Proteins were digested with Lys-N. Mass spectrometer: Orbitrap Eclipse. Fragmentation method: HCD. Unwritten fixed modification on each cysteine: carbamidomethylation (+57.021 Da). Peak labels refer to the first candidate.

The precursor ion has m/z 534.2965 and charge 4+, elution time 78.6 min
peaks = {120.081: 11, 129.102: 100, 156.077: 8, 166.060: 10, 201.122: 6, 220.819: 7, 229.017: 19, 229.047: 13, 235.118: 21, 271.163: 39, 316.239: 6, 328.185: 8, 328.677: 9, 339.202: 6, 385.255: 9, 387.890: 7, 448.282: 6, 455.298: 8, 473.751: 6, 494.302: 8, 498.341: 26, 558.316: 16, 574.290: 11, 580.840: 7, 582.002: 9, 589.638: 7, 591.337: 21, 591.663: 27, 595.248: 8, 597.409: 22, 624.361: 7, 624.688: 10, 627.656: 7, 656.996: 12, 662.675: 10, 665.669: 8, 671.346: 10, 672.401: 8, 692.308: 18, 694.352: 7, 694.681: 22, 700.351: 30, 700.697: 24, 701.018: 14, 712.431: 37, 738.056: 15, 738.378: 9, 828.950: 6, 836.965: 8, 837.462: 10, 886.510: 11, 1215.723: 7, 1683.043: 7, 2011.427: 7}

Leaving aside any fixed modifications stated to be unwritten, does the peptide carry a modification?
No, nothing to report.

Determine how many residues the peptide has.
Residues: 18.

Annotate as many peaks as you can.
m/z 120.08: Imm-F
m/z 235.12: b2
m/z 328.19: internal DVL
m/z 385.26: y3
m/z 494.30: y8^2
m/z 498.34: y4
m/z 574.29: b10^2
m/z 597.41: y5
m/z 672.40: y11^2
m/z 692.31: b6
m/z 712.43: y6
m/z 1215.72: y10

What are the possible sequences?
PHIDNDVKLDFKDVLLRP
Match confidence: 99%
Other candidates: none close